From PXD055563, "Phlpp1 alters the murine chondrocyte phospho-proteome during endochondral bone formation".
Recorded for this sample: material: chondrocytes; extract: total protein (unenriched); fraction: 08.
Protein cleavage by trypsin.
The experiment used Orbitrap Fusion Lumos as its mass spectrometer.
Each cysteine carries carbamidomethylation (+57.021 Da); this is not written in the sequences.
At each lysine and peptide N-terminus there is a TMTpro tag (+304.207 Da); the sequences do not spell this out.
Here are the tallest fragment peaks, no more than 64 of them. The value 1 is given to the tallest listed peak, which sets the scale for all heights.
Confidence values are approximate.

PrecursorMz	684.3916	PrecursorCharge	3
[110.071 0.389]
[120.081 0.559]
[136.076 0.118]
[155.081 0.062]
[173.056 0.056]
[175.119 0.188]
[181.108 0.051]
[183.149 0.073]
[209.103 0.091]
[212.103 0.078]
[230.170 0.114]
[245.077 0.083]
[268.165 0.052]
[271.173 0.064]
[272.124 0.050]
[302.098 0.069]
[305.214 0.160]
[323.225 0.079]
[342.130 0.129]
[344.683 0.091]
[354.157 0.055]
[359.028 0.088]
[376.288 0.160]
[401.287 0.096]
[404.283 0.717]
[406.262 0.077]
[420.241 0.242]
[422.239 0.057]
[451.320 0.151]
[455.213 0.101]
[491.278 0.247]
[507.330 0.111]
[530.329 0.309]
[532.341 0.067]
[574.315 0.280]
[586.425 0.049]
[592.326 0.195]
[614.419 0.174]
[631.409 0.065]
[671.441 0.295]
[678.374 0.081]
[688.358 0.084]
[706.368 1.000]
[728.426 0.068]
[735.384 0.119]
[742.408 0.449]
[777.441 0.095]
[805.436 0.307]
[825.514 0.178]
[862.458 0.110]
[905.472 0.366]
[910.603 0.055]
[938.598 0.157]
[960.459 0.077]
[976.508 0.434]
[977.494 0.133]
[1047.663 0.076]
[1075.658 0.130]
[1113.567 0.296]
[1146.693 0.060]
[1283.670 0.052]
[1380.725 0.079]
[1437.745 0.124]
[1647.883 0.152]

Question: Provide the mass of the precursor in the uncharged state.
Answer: Taking the proton mass 1.00728 off the m/z and then multiplying by 3 gives 2050.153 Da.

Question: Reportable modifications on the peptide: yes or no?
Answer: Nope.

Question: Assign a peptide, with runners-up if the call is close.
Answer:
1) VPLGPGLHAYPDELIR, probability 99%

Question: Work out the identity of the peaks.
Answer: {"imm. H": 110.071, "imm. Y": 136.076, "internal-GP": 155.081, "y1": 175.119, "internal-HA-CO": 181.108, "internal-HA": 209.103, "internal-GPG": 212.103, "internal-DE": 245.077, "internal-PLG": 268.165, "y2-NH3": 271.173, "whole tag": 305.214, "internal-PDE": 342.130, "a1": 376.288, "y3": 401.287, "b1": 404.283, "internal-PLGPG": 422.239, "internal-PDEL": 455.213, "y4": 530.329, "a3": 586.425, "b3": 614.419, "b4": 671.441, "y6": 742.408, "b6": 825.514, "y7": 905.472, "a7": 910.603, "b7": 938.598, "y8": 976.508, "a8": 1047.663, "b8": 1075.658, "y9": 1113.567, "b9": 1146.693, "y11": 1283.670, "y12": 1380.725, "y13": 1437.745, "y15": 1647.883}